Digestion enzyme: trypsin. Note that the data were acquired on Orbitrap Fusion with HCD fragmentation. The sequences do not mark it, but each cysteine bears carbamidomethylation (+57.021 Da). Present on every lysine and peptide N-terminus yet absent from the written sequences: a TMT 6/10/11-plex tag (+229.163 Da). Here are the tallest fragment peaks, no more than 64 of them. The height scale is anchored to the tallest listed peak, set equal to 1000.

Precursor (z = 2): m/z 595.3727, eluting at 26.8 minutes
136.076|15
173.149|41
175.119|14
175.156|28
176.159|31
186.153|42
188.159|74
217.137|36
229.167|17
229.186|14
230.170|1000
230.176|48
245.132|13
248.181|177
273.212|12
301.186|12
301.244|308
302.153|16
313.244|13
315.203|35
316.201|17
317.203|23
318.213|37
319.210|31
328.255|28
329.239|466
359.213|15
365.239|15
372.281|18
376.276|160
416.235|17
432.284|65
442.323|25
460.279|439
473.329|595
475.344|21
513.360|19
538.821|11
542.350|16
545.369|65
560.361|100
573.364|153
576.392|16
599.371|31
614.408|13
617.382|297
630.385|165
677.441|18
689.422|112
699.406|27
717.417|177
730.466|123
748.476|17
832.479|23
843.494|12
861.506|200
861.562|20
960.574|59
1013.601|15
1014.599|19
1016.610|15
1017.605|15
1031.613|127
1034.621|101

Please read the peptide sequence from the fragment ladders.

Precursor at m/z 595.3727 and 2+, hence neutral mass 1188.731 Da.

y series, read from the C-terminus, starting from water plus a proton (19.018):
y1 376.276: +357.258 = K(+229.16)
y2 473.329: +97.053 = P
y3 560.361: +87.032 = S
y4 617.382: +57.021 = G
y5 730.466: +113.084 = L/I
y6 861.506: +131.040 = M
Subtract the last y ion from the whole peptide (MH+): 328.23 = V with the terminal +229.16

The b ions, taken from the N-terminus, build up from a proton (1.007):
b1 329.239: +328.232 = V with the terminal +229.16
b2 460.279: +131.040 = M
b3 573.364: +113.085 = L/I
b4 630.385: +57.021 = G
b5 717.417: +87.032 = S
The last b ion falls 454.31 short of MH+ minus water, which corresponds to a gap that may be K(+229.16) + P (this step gives no order)

Calculated mass 1188.731 Da; matched peptide VMIGSPK. The masses do not tell L from I, so that choice is not read from the ladders.

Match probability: 0.99
Explained peaks:
376.276: y1
473.329: y2
560.361: y3
617.382: y4
730.466: y5
861.506: y6
329.239: b1
460.279: b2
573.364: b3
630.385: b4
717.417: b5
542.350: y3-H2O
599.371: y4-H2O
843.494: y6-H2O
699.406: b5-H2O
301.244: a1
432.284: a2
545.369: a3
689.422: a5
217.137: internal MI-CO
245.132: internal MI
302.153: internal MIG
230.170: cleaved tag